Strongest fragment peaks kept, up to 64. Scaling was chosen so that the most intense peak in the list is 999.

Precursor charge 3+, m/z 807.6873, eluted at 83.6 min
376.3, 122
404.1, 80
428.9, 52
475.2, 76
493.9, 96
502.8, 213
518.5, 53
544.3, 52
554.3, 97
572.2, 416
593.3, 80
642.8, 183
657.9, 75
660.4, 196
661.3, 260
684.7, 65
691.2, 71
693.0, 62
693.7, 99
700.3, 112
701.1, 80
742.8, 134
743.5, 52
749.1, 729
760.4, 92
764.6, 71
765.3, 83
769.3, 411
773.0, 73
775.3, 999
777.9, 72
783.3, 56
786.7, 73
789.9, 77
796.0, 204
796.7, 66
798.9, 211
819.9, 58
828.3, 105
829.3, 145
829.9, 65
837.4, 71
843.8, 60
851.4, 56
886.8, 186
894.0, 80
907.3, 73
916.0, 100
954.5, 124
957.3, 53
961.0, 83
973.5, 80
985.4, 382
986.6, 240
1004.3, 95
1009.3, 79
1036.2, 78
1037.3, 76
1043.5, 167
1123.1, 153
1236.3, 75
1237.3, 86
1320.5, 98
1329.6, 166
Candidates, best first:
* (tmt)-IC(cam)EQFEAET(ph)PTDSEATQR (0.95)
Modified residues: a TMT 6/10/11-plex tag on the N-terminus, carbamidomethylation on C2 and phosphorylation on T9
Molecular formula: C94[13C]4H155N25[15N]O41PS
Calculated monoisotopic mass: 2420.0406 Da
Measured neutral mass: 2420.040 Da
Peak labels:
m/z 691.2: y6
m/z 1004.3: y9
m/z 502.8: y9^2
m/z 593.3: y10^2
m/z 657.9: y11^2
m/z 693.7: y12^2
m/z 760.4: b4
m/z 493.9: y9-H2O^2
m/z 544.3: y10-H3PO4^2
m/z 743.5: b4-NH3
m/z 660.4: b9-H3PO4^2
m/z 700.3: b9-H2O^2
m/z 749.1: b10-H2O^2 or y13-H2O^2
m/z 775.3: precursor-H3PO4^3

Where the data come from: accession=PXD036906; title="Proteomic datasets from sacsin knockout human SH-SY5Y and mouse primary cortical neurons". Derived from Mus musculus. Protease for the digest: trypsin. Peptide fragmentation: CID. Expect fragment mass errors of up to 0.5 m/z.